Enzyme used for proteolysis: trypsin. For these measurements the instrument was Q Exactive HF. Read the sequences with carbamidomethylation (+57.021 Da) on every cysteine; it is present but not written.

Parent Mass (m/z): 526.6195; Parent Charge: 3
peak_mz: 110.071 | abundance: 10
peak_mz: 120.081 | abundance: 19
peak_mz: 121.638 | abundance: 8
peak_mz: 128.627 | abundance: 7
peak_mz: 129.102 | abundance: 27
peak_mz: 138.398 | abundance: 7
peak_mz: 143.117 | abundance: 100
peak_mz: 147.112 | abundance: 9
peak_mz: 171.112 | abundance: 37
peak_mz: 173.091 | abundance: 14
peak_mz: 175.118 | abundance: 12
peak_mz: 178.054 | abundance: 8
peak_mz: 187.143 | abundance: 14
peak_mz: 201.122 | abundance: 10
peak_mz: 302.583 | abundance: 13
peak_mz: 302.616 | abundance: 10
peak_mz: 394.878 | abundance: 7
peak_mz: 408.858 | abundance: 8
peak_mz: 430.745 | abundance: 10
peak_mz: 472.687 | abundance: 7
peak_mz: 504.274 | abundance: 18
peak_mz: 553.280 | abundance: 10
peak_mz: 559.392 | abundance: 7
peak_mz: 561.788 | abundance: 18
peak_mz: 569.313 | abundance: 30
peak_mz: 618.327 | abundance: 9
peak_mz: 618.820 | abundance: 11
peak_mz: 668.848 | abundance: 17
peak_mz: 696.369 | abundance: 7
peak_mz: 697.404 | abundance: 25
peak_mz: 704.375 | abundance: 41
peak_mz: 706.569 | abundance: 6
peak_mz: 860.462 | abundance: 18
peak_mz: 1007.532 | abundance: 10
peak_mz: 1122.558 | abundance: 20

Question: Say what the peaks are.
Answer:
- 143.117: a2
- 704.375: y12++
- 171.112: b2
- 569.313: y5
- 697.404: y6
- 1122.558: y9
- 120.081: Imm-F
- 561.788: y9++
- 860.462: y7
- 504.274: y8++
- 668.848: y11++
- 173.091: internal AT
- 175.118: y1
- 1007.532: y8
- 110.071: Imm-H
- 201.122: internal TV
- 430.745: y7++
- 553.280: y9-NH3++
- 618.327: y10++

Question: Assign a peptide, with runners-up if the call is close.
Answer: AVATIDFYKGHTVR
Chance of being right: 99%

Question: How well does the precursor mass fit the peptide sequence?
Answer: That is an error of +0.3 ppm, since the calculated m/z is 526.6193.

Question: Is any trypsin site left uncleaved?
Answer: Number missed: 1, directly after K9.